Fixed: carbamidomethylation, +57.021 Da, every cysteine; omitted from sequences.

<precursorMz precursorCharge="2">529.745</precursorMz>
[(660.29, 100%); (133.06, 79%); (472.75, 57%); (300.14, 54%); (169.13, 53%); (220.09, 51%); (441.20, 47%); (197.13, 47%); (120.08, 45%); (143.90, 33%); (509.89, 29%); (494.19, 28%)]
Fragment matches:
m/z 660.29: y6
m/z 133.06: y1
m/z 300.14: b3
m/z 169.13: int(PV-CO)
m/z 220.09: y2
m/z 441.20: int(PLDD)
m/z 197.13: int(PV)
Putative peptide: MAPVPLDDSN
ID confidence: 85%
Other candidates: none of these (15%)
Modified residues: none; Theoretical neutral mass: 1057.4750 Da; Explained intensity: 69%; Bonds covered: 4 of 9; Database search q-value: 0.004; Source protein: Bcl-2-associated transcription factor 1 (BCLAF1, Q9NYF8); Species: Homo sapiens; Measured neutral mass: 1057.475 Da

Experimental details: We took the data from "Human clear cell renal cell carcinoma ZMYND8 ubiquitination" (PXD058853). The sample material stems from Homo sapiens. Experimental condition: strain: HEK293T; material: cell lysate immunoprecipitate; genotype: overexpression of tagged ZMYND8, ubiquitin and SPOP. For digestion, trypsin was used. Note that the instrument was LTQ Orbitrap Elite. Fragment peaks have been charge-reduced to 1+ wherever their charge could be determined.